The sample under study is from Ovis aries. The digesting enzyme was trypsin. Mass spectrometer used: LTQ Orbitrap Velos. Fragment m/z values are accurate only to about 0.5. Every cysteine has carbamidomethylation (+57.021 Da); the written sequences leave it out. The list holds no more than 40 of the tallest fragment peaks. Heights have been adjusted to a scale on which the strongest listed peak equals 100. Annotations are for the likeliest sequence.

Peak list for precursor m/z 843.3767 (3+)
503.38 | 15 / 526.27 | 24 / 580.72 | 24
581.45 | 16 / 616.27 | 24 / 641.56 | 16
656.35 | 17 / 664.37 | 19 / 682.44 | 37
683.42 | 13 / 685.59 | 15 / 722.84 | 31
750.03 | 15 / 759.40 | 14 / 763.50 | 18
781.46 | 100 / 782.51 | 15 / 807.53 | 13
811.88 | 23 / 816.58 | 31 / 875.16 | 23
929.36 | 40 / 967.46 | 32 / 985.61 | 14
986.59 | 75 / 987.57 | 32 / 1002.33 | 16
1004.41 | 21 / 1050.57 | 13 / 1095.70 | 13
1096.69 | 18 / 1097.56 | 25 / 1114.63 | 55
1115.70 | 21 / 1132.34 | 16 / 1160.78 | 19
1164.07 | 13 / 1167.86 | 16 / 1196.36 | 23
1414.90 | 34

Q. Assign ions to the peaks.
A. 526.27 b5, 656.35 y5, 664.37 b7-H2O, 682.44 b7, 683.42 b7 isotope, 781.46 b8 or y12 2+, 929.36 y7, 967.46 b9, 986.59 y8, 987.57 y8 isotope, 1002.33 y16 2+, 1050.57 y17-H2O 2+, 1096.69 y9-H2O or b10-H2O, 1097.56 y9-NH3, 1114.63 y9, 1115.70 y9 isotope, 1167.86 y19 2+, 1196.36 y20 2+, 1414.90 y11

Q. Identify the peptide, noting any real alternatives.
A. HGTDDGVVWM(+15.99)NWQGSWYSMKK
Confidence: 0.98

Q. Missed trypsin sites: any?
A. n = 1; after K20.

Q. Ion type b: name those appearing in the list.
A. b5, b7 and b9.

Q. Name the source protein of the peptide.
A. Fibrinogen beta chain (JEQ12_007054, A0A836CUX2), residues 462 to 482; number of other genes with the same peptide: 1.